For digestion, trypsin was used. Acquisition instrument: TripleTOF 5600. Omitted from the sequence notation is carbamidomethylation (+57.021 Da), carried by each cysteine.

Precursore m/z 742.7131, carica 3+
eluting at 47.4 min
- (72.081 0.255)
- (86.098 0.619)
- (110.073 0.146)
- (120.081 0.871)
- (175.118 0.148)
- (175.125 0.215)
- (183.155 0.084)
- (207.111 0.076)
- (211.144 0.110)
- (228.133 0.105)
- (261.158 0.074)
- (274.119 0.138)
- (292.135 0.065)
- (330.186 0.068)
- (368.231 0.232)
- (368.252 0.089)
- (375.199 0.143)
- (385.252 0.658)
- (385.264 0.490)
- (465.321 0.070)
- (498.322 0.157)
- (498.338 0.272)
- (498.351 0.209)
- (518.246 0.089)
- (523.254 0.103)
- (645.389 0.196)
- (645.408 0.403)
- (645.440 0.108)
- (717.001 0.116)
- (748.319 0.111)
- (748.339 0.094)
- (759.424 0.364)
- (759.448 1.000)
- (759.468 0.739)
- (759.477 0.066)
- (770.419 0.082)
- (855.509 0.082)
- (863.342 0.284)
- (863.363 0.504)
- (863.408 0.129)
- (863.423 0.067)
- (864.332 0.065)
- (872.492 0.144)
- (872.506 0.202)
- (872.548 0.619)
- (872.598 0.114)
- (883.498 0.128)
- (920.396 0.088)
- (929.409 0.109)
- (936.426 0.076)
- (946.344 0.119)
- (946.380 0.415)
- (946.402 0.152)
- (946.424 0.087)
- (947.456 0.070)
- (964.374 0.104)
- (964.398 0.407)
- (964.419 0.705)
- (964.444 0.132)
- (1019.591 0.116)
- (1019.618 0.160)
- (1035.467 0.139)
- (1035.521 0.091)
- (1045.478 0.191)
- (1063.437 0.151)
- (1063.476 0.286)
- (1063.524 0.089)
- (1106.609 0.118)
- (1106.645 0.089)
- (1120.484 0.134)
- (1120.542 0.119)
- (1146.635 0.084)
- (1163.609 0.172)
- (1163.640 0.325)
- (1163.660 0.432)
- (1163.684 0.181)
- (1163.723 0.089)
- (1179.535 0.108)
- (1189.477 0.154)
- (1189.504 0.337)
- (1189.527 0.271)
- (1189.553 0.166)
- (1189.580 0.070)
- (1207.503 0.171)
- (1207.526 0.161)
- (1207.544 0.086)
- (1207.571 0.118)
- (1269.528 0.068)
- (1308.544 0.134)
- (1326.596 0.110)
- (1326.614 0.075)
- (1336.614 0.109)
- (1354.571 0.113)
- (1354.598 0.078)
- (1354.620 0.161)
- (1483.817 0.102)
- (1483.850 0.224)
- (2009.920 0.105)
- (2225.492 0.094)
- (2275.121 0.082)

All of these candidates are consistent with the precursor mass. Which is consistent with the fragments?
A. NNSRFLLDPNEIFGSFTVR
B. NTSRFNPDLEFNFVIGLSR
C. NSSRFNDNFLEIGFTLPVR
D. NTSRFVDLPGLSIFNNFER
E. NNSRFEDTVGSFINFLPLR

E = NNSRFEDTVGSFINFLPLR. Matched b and y ions stand at 1 for A, 2 for B, 1 for C, 1 for D and 16 for E.

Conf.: almost certain
Ions assigned:
- y6, 759.448
- immonium F, 120.081
- b8, 964.419
- y3, 385.252
- y7, 872.548
- immonium L/I, 86.098
- b7, 863.363
- y10, 1163.660
- y5, 645.408
- b9, 1063.476
- y4, 498.338
- b11-H2O, 1189.527
- immonium V, 72.081
- y3-NH3, 368.231
- b9-H2O, 1045.478
- b11, 1207.526
- b8-H2O, 946.402
- y1, 175.118
- internal FIN, 375.199
- b10, 1120.484
- y8, 1019.591
- a12, 1326.596
- internal LP, 211.144
- b12-H2O, 1336.614
- a11, 1179.535
- internal IN, 228.133
- b6, 748.339
- y9, 1106.645
- y10-NH3, 1146.635
- y7-NH3, 855.509
- b12, 1354.598
- internal FI, 261.158